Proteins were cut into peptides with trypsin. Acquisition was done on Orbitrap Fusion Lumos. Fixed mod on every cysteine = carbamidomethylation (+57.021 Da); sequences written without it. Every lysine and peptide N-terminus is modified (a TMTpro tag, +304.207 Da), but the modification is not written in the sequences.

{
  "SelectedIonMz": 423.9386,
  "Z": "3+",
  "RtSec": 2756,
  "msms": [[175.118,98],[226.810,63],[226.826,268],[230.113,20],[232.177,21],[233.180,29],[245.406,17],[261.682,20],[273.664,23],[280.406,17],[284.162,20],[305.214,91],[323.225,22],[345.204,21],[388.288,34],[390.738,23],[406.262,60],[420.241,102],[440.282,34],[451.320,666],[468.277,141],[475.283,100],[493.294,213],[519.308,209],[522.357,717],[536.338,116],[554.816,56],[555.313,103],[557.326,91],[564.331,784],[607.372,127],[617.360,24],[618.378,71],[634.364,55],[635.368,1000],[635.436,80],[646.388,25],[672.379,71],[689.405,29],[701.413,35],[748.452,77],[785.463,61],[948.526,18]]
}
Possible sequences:
#1 TSAALAK	very high
Mods: only the fixed ones
Elemental formula: C44[13C]14H102N10[15N]4O16
Theoretical neutral mass: 1268.7949 Da
Precursor mass error: -0.8 ppm
Share of listed intensity explained: 70%
Bond coverage: 6 of 6
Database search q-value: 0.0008
Identified fragments:
mz,ion
230.11,int. SAA
261.68,y2++
305.21,tag ion
406.26,b1
451.32,y1
475.28,b2-H2O
493.29,b2
522.36,y2
536.34,a3
564.33,b3
607.37,a4
617.36,b4-H2O
635.37,b4
635.44,y3
748.45,b5